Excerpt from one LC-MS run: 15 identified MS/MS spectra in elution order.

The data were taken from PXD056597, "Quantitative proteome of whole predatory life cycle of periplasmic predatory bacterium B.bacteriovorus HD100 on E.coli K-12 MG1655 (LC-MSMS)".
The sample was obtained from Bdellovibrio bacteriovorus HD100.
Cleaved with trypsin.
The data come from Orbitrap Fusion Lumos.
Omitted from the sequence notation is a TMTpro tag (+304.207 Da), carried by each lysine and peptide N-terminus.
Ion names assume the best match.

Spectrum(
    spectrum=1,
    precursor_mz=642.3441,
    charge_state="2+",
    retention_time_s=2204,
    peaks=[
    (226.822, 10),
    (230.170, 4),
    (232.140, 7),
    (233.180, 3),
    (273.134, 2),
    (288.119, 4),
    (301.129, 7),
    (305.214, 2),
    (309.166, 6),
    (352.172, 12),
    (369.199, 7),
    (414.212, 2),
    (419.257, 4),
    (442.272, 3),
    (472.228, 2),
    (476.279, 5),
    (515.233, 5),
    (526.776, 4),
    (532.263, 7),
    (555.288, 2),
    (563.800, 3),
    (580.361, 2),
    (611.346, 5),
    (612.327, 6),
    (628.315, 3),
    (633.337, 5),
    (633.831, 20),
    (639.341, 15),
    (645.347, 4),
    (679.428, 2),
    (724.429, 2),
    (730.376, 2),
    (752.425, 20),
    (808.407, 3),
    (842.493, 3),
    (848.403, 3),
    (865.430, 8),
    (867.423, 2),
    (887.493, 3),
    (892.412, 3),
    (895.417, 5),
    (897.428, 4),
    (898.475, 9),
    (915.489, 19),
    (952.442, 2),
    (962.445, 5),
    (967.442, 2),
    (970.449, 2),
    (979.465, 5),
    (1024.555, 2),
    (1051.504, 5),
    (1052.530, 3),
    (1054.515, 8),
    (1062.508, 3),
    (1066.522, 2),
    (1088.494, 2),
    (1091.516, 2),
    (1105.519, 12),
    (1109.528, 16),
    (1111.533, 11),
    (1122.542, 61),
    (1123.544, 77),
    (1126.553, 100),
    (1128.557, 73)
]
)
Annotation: y2 = 232.140 | intact tag = 305.214 | y3-NH3 = 352.172 | y3 = 369.199 | internal LYH = 414.212 | b1 = 419.257 | b2 = 476.279 | y4-NH3 = 515.233 | b6 2+ = 526.776 | y4 = 532.263 | b7 2+ = 555.288 | a3 = 611.346 | y5-NH3 = 628.315 | p-H2O 2+ = 633.337 | p-NH3 2+ = 633.831 | b3 = 639.341 | y5 = 645.347 | a4 = 724.429 | b4 = 752.425 | y6 = 808.407 | y7-NH3 = 848.403 | y7 = 865.430 | a5 = 887.493 | b5 = 915.489
Proposed sequence: NGYLYHGR
Probability: 99%

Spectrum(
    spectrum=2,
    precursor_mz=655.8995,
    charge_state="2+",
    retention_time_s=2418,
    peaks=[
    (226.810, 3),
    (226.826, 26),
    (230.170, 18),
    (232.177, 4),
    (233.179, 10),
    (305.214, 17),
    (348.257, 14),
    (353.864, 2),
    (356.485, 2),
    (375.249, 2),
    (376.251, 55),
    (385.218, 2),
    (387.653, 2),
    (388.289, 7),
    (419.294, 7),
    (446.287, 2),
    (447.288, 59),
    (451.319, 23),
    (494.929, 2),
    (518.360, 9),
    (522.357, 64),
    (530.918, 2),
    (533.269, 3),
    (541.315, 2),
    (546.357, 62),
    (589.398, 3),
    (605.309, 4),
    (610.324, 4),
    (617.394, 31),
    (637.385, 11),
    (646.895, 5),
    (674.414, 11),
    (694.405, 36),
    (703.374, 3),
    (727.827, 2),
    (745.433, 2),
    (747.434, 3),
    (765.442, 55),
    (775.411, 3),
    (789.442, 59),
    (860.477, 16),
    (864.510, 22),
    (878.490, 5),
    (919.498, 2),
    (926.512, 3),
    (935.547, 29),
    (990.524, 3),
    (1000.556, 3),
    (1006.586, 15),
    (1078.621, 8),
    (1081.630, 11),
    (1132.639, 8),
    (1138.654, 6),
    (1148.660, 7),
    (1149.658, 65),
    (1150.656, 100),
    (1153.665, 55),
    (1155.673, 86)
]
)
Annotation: intact tag = 305.214 | a1 = 348.257 | b1 = 376.251 | a2 = 419.294 | b2 = 447.288 | y1 = 451.319 | a3 = 518.360 | y2 = 522.357 | b3 = 546.357 | a4 = 589.398 | b4 = 617.394 | y3 = 637.385 | p-H2O 2+ = 646.895 | b5 = 674.414 | y4 = 694.405 | y5-H2O = 747.434 | y5 = 765.442 | b6 = 789.442 | b7 = 860.477 | y6 = 864.510 | y7 = 935.547
Proposed sequence: AAVAGDAK
Probability: 99%

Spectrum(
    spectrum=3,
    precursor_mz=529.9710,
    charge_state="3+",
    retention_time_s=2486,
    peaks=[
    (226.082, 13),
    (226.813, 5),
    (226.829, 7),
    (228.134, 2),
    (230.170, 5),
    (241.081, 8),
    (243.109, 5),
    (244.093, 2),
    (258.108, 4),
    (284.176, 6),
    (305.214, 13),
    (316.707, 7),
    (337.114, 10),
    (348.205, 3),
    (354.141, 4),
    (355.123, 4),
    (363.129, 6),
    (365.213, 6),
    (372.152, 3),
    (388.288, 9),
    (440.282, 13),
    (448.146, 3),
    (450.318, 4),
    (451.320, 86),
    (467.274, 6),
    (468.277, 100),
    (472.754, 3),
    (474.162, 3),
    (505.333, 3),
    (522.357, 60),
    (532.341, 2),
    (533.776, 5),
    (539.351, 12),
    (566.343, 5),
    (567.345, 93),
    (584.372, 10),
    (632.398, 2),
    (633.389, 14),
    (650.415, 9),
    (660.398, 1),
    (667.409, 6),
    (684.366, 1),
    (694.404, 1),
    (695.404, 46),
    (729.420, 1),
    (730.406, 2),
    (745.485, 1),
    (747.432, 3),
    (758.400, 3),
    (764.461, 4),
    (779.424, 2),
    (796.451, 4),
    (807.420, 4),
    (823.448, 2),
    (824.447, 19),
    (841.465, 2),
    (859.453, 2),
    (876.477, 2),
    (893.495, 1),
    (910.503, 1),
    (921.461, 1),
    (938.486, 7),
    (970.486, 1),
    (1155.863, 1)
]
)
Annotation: internal EN-H2O = 226.082 | internal VQ = 228.134 | internal NQ = 243.109 | internal EN = 244.093 | internal QE = 258.108 | intact tag = 305.214 | internal QEN-H2O = 354.141 | internal QEN = 372.152 | a1 = 440.282 | y1 = 451.320 | b1 = 468.277 | y2-NH3 = 505.333 | y2 = 522.357 | a2 = 539.351 | b2 = 567.345 | y3-NH3 = 633.389 | y3 = 650.415 | a3 = 667.409 | b3 = 695.404 | y4-NH3 = 747.432 | y4 = 764.461 | a4 = 796.451 | b4-NH3 = 807.420 | b4 = 824.447 | y5-NH3 = 876.477 | y5 = 893.495 | b5-NH3 = 921.461 | b5 = 938.486
Proposed sequence: YVQENQAK
Probability: 99%

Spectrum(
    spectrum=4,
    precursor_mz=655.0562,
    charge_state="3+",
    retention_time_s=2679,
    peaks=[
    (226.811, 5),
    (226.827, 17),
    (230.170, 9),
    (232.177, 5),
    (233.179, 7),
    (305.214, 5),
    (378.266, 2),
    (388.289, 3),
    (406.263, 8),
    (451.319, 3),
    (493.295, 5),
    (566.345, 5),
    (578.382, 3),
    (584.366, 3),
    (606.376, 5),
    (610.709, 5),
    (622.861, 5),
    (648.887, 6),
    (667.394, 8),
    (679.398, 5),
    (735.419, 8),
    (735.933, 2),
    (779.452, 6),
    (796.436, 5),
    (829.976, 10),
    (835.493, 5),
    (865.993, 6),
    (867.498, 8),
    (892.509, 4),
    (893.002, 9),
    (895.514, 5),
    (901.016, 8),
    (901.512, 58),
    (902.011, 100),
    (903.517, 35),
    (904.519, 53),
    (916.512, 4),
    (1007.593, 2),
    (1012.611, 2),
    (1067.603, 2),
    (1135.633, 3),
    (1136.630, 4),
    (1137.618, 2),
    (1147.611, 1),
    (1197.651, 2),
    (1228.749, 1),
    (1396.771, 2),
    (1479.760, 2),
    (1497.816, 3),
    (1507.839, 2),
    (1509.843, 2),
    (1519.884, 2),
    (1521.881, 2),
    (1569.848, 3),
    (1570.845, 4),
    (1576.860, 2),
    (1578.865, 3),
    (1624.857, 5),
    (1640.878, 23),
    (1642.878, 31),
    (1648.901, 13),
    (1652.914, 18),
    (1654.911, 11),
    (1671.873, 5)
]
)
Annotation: intact tag = 305.214 | a1 = 378.266 | b1 = 406.263 | b2 = 493.295 | y2 = 566.345 | a3 = 578.382 | b5 2+ = 584.366 | b3 = 606.376 | b6 2+ = 648.887 | y3 = 667.394 | y6 2+ = 679.398 | b4 = 735.419 | y7 2+ = 735.933 | y8 2+ = 779.452 | y4 = 796.436 | y5 = 1228.749
Proposed sequence: TSIEKETKD
Probability: 90%

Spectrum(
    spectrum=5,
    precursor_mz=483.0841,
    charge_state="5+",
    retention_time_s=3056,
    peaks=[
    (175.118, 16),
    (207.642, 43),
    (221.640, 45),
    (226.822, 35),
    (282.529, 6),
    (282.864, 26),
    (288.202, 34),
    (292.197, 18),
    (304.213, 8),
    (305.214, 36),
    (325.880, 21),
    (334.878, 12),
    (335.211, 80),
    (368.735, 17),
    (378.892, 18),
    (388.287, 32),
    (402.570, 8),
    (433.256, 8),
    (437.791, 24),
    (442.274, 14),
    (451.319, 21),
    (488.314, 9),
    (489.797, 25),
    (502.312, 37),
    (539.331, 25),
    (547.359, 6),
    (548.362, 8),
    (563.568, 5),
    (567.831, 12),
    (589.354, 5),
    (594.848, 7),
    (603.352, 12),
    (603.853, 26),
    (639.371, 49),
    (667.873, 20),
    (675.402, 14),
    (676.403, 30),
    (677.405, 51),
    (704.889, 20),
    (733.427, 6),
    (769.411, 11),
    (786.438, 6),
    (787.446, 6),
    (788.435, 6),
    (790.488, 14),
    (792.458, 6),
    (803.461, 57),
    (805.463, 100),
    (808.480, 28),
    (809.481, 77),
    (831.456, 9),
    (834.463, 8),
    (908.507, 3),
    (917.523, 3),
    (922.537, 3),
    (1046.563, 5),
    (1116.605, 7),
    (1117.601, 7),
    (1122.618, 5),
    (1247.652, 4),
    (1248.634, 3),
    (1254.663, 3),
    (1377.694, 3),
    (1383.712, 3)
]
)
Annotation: b1 2+ = 221.640 | b2 3+ = 292.197 | y2 2+ = 304.213 | intact tag = 305.214 | b3 3+ = 335.211 | y3 2+ = 368.735 | b4 3+ = 378.892 | b5 3+ = 402.570 | y4 2+ = 433.256 | b2 2+ = 437.791 | b1 = 442.274 | y1 = 451.319 | y5 2+ = 489.797 | b3 2+ = 502.312 | y6 2+ = 539.331 | b4 2+ = 567.831 | b5 2+ = 603.352 | y7 2+ = 603.853 | y8 2+ = 639.371 | b6 2+ = 667.873 | y9 2+ = 704.889 | y10 2+ = 769.411
Proposed sequence: HKEMAEVLEERK
Probability: 99%

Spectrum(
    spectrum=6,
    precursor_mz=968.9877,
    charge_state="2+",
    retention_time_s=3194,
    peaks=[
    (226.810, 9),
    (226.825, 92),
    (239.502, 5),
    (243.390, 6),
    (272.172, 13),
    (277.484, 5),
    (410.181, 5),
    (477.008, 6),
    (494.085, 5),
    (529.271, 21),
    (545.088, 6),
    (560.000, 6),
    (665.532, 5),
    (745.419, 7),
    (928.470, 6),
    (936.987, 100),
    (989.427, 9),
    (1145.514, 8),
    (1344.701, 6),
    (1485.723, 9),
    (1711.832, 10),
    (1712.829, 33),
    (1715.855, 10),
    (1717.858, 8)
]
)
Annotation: y2 = 272.172 | y4 = 529.271 | p-CH4SO 2+ = 936.987 | y9 = 989.427 | y11 = 1145.514 | b12-CH4SO = 1344.701 | y15 = 1485.723
Proposed sequence: M[Oxidation]GGLLGVSNGSDQEPR
Probability: 90%

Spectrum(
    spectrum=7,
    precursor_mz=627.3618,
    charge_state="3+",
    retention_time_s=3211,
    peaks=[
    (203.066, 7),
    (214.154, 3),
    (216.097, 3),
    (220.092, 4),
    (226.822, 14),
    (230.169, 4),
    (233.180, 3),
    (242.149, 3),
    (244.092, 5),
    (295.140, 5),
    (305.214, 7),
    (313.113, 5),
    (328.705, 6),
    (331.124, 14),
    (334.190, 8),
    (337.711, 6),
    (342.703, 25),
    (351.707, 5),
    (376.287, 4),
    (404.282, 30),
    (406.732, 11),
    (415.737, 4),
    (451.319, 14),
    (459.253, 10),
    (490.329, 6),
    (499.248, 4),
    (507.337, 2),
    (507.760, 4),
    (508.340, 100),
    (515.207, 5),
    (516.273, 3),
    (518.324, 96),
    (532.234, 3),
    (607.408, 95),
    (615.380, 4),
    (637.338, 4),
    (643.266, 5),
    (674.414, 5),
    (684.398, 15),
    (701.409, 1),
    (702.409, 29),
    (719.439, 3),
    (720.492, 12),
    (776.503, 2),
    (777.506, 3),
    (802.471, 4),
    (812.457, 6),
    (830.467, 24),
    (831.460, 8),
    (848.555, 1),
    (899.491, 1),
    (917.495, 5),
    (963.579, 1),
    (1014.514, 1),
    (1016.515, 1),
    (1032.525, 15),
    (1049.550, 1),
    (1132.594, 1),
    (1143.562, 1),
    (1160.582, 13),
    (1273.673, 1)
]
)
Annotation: internal SD = 203.066 | internal QI-CO = 214.154 | internal SQ = 216.097 | internal QI = 242.149 | internal DQ = 244.092 | intact tag = 305.214 | internal QSD-H2O = 313.113 | internal QSD = 331.124 | a1 = 376.287 | b1 = 404.282 | y1 = 451.319 | a2 = 490.329 | y2 = 508.340 | internal PSQSD = 515.207 | b2 = 518.324 | y3 = 607.408 | b3 = 615.380 | internal PSQSDQ = 643.266 | a4 = 674.414 | b4-H2O = 684.398 | b4 = 702.409 | y4 = 720.492 | a5 = 802.471 | b5-H2O = 812.457 | b5 = 830.467 | y5 = 848.555 | b6-H2O = 899.491 | b6 = 917.495 | y6 = 963.579 | b7-H2O = 1014.514 | b7 = 1032.525 | a8 = 1132.594 | b8-NH3 = 1143.562 | b8 = 1160.582 | b9 = 1273.673
Proposed sequence: VNPSQSDQIVGK
Probability: 99%

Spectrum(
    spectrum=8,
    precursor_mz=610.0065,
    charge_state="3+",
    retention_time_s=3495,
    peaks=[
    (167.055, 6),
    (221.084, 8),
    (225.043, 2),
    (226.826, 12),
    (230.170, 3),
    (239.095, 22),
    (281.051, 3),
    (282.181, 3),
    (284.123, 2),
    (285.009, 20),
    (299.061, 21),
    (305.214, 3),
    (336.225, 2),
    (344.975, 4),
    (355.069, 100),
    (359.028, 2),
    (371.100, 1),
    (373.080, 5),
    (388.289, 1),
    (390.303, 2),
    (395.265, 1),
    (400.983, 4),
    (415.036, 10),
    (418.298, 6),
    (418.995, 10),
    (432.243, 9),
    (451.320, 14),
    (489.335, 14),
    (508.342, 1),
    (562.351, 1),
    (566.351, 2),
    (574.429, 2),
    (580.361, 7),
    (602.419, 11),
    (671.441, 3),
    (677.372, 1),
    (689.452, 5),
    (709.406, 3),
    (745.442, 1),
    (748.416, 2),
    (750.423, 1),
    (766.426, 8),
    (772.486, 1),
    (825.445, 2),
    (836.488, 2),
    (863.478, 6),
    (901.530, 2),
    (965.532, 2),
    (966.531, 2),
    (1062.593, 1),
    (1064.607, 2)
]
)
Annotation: internal EPG = 284.123 | intact tag = 305.214 | a1 = 390.303 | b1 = 418.298 | y5 2+ = 432.243 | y1 = 451.320 | b2 = 489.335 | y2-H2O = 562.351 | a3 = 574.429 | y2 = 580.361 | b3 = 602.419 | b4-H2O = 671.441 | b4 = 689.452 | y3 = 709.406 | y4-H2O = 748.416 | y4 = 766.426 | b5-CH4SO = 772.486 | b5 = 836.488 | y5 = 863.478 | b6-CH4SO = 901.530 | b6 = 965.532 | b6 13C = 966.531
Proposed sequence: LAISM[Oxidation]EPGEEK
Probability: 99%

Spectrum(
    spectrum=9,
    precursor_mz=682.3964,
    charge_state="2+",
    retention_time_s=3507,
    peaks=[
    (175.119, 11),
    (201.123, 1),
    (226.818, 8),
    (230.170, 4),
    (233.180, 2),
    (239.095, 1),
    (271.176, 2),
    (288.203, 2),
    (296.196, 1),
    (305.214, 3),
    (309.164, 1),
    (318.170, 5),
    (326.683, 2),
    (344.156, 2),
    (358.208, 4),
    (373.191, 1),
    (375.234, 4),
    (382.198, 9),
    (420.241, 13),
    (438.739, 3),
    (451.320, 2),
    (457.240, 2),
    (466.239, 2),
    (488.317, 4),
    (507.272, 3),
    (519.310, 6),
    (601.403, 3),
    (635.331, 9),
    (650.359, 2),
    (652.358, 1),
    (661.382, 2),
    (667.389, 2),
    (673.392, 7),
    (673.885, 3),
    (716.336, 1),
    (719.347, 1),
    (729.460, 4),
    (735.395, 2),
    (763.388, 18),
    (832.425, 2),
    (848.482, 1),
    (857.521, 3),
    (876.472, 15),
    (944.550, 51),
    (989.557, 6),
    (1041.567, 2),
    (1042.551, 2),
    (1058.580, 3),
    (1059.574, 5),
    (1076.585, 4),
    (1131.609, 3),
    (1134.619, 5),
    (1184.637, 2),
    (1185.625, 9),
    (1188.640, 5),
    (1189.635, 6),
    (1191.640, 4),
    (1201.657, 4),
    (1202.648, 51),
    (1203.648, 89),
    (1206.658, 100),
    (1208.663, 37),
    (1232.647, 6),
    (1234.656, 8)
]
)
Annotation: y1 = 175.119 | y2-NH3 = 271.176 | y2 = 288.203 | intact tag = 305.214 | internal SQQ = 344.156 | y3-NH3 = 358.208 | y3 = 375.234 | b1 = 420.241 | internal SQQL = 457.240 | y4 = 488.317 | b2 = 507.272 | y5 = 601.403 | b3 = 635.331 | p-H2O 2+ = 673.392 | p-NH3 2+ = 673.885 | y6 = 729.460 | a4 = 735.395 | b4 = 763.388 | a5 = 848.482 | y7 = 857.521 | b5 = 876.472 | y8 = 944.550 | b6 = 989.557 | b7-H2O = 1058.580 | b7 = 1076.585
Proposed sequence: DSQQLISLR
Probability: 99%

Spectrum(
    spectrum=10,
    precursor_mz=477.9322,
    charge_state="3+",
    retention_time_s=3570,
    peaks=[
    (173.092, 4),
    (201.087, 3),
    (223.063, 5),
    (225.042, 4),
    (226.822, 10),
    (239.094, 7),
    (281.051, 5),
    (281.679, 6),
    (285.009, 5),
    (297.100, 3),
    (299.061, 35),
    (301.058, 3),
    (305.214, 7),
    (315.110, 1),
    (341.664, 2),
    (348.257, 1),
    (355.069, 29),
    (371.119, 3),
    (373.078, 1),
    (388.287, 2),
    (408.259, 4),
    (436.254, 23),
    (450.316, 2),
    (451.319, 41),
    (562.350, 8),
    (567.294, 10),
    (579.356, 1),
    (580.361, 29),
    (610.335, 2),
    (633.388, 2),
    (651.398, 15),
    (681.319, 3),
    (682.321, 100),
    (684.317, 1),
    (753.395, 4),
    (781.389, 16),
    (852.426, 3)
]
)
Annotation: internal AE-CO = 173.092 | internal AE = 201.087 | y2-H2O 2+ = 281.679 | intact tag = 305.214 | a1 = 408.259 | b1 = 436.254 | y1 = 451.319 | y2-H2O = 562.350 | b2 = 567.294 | y2 = 580.361 | y3-H2O = 633.388 | y3 = 651.398 | b3 = 682.321 | a4 = 753.395 | b4 = 781.389 | b5 = 852.426
Proposed sequence: MMDVAEK
Probability: 99%

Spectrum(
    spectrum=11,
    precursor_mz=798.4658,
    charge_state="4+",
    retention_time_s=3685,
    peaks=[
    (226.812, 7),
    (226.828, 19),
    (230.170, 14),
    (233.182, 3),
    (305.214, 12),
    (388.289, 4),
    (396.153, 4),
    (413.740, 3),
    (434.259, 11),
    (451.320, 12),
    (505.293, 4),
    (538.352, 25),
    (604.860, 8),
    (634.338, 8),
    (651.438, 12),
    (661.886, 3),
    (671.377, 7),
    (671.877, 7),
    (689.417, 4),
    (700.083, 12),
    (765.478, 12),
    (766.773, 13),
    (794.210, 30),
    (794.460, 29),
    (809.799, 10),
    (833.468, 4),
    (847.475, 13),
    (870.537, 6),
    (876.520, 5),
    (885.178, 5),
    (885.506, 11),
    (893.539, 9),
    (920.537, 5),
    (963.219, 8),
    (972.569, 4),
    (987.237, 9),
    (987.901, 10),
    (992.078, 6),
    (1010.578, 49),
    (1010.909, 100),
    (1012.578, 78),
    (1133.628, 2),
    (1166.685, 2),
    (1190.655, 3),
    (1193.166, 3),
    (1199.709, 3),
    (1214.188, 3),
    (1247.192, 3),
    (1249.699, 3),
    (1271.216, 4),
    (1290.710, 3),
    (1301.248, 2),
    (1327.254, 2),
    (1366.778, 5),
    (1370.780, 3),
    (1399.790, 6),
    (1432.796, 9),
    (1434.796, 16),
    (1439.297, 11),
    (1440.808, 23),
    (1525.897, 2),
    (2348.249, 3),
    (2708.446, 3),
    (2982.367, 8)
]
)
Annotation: intact tag = 305.214 | b1 = 434.259 | y1 = 451.320 | b2 = 505.293 | y2 = 538.352 | b6 2+ = 604.860 | b3 = 634.338 | y3 = 651.438 | b7 2+ = 661.886 | b11 3+ = 700.083 | y4 = 765.478 | b13 3+ = 766.773 | p-NH3 4+ = 794.210 | p-NH3 4+ 13C = 794.460 | b10 2+ = 833.468 | b15 3+ = 847.475 | y10 2+ = 870.537 | y5-NH3 = 876.520 | b16 3+ = 885.178 | b16 3+ 13C = 885.506 | y5 = 893.539 | y12 2+ = 992.078 | y13-NH3 2+ = 1199.709 | b16 2+ = 1327.254 | b17 2+ = 1370.780 | b8-NH3 = 1434.796 | y8 = 1525.897
Proposed sequence: EAEAAKNETLKAEQNLSK
Probability: 99%

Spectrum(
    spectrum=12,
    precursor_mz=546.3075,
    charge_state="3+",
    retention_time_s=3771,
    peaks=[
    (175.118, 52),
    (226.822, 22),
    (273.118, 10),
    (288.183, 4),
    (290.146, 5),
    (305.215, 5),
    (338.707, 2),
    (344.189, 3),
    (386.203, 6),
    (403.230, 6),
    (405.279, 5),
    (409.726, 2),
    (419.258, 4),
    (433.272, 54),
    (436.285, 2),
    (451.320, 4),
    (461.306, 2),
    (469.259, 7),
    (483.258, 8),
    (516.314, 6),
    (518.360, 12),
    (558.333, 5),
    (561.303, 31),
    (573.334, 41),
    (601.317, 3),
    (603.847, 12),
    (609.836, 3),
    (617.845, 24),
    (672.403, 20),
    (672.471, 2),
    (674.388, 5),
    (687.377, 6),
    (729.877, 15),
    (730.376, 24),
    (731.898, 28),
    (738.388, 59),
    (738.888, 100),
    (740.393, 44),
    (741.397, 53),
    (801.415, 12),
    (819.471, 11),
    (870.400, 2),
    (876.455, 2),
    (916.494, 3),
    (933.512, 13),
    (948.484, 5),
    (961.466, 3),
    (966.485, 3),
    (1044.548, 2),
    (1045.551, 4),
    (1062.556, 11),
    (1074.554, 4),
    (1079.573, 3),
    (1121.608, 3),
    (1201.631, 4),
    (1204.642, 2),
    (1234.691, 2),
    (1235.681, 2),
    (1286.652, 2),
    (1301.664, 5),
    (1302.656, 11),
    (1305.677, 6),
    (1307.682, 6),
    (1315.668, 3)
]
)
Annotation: y1 = 175.118 | y2-NH3 = 273.118 | b2 2+ = 288.183 | y2 = 290.146 | intact tag = 305.215 | b3-NH3 2+ = 344.189 | y3-NH3 = 386.203 | y3 = 403.230 | b4 2+ = 409.726 | b1 = 419.258 | b5 2+ = 483.258 | y4 = 516.314 | b2-NH3 = 558.333 | b7 2+ = 561.303 | y5 = 573.334 | y10-NH3 2+ = 601.317 | y10 2+ = 609.836 | b8 2+ = 617.845 | y6 = 672.403 | b9 2+ = 674.388 | b3-NH3 = 687.377 | b10 2+ = 731.898 | b4-NH3 = 801.415 | y7 = 819.471 | y8-NH3 = 916.494 | y8 = 933.512 | b5-NH3 = 948.484 | y9-H2O = 1044.548 | y9 = 1062.556 | b7 = 1121.608 | y10-NH3 = 1201.631 | b8 = 1234.691
Proposed sequence: NRENFVGLLDR
Probability: 99%

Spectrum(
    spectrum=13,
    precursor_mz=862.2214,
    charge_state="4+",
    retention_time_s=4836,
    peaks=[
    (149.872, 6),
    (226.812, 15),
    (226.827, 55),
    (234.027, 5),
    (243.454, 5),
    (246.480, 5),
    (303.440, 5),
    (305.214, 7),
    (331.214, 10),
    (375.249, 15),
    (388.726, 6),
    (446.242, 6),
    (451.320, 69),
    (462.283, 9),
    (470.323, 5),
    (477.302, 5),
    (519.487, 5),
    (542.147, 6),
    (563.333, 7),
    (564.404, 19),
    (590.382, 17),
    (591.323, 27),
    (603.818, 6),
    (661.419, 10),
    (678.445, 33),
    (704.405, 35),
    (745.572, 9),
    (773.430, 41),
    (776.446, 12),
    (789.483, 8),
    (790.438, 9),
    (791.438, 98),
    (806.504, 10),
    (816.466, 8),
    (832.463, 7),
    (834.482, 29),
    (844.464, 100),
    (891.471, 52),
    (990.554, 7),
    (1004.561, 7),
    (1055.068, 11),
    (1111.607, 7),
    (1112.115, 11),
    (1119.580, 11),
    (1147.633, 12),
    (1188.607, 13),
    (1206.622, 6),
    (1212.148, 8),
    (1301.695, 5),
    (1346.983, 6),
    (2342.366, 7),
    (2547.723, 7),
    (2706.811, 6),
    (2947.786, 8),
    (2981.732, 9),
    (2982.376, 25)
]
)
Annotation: intact tag = 305.214 | y3-NH3 2+ = 331.214 | y1 = 451.320 | b2 = 477.302 | y2 = 564.404 | b3 = 590.382 | b4 = 661.419 | y3 = 678.445 | b5 = 776.446 | y4-NH3 = 789.483 | y4 = 806.504 | b6 = 891.471 | b14 2+ = 990.554 | b7 = 1004.561 | b15 2+ = 1055.068 | b16 2+ = 1111.607 | y15-NH3 2+ = 1112.115 | b8 = 1119.580 | b9-H2O = 1188.607 | b9 = 1206.622 | b10-H2O = 1301.695
Proposed sequence: ATLADDIDSLGGNKELAEM[Oxidation]AQNIK
Probability: 99%

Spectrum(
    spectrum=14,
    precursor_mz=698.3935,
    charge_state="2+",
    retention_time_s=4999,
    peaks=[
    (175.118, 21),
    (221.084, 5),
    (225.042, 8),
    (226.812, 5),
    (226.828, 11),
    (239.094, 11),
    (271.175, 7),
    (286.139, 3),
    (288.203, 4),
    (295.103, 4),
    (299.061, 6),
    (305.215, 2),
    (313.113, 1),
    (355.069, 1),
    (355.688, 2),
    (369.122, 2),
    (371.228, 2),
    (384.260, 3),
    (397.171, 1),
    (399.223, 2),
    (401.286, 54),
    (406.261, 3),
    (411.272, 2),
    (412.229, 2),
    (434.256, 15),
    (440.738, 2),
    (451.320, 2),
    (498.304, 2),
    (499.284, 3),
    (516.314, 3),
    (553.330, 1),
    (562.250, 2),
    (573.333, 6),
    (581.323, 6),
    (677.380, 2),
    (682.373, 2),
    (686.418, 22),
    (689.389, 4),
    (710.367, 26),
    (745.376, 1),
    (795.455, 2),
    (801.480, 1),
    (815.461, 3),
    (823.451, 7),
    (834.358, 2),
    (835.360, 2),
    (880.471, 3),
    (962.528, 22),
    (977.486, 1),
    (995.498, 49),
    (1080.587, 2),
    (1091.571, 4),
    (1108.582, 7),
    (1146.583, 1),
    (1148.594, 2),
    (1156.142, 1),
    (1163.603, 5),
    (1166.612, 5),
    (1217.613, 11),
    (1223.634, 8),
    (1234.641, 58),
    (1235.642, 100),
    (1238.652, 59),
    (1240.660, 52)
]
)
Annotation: y1 = 175.118 | y2-NH3 = 271.175 | internal IGD = 286.139 | y2 = 288.203 | intact tag = 305.215 | y3-NH3 = 384.260 | internal IGDI = 399.223 | y3 = 401.286 | a1 = 406.261 | b1 = 434.256 | y4-H2O = 498.304 | y4-NH3 = 499.284 | y4 = 516.314 | a2 = 553.330 | y5 = 573.333 | b2 = 581.323 | a3 = 682.373 | y6 = 686.418 | p-H2O 2+ = 689.389 | b3 = 710.367 | a4 = 795.455 | y7 = 815.461 | b4 = 823.451 | b5 = 880.471 | y8 = 962.528 | b6-H2O = 977.486 | b6 = 995.498 | a7 = 1080.587 | b7 = 1108.582
Proposed sequence: EFEIGDILR
Probability: 99%

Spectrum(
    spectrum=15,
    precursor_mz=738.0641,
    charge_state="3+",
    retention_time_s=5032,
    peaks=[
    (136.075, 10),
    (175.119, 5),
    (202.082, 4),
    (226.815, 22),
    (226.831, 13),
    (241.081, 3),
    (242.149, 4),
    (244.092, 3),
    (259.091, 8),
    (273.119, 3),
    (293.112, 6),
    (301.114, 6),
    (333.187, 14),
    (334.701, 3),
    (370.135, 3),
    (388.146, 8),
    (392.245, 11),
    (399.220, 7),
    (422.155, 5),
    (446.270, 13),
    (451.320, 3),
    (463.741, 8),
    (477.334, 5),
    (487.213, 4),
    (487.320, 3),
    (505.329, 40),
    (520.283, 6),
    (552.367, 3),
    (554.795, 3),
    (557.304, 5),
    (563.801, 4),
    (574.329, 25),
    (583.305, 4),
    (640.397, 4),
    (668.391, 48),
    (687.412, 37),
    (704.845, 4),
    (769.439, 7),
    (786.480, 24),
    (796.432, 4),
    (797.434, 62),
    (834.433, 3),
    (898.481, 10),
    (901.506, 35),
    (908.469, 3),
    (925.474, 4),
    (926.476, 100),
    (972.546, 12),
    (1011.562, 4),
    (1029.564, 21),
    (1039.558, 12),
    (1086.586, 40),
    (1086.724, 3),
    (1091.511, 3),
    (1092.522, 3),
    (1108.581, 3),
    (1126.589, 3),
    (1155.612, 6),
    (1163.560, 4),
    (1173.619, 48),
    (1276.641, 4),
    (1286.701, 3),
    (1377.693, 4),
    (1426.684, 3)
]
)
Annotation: Imm-Y = 136.075 | y1 = 175.119 | internal SGG = 202.082 | internal EE-H2O = 241.081 | internal IQ = 242.149 | internal GAD = 244.092 | internal EE = 259.091 | internal SGGA = 273.119 | internal YE = 293.112 | internal GGAD = 301.114 | y3 = 333.187 | b1 = 392.245 | internal ADVI = 399.220 | internal YEE = 422.155 | y4 = 446.270 | a2 = 477.334 | b2-H2O = 487.320 | b2 = 505.329 | y5-NH3 = 557.304 | y5 = 574.329 | a3 = 640.397 | b3 = 668.391 | y6 = 687.412 | a4 = 769.439 | y7 = 786.480 | b4 = 797.434 | a5 = 898.481 | y8 = 901.506 | b5-H2O = 908.469 | b5 = 926.476 | y9 = 972.546 | y10-H2O = 1011.562 | y10 = 1029.564 | b6 = 1039.558 | y11 = 1086.586 | b7-H2O = 1108.581 | b7 = 1126.589 | y12-H2O = 1155.612 | y12 = 1173.619 | y13 = 1286.701
Proposed sequence: SIYEELSGGADVIQLGTR
Probability: 99%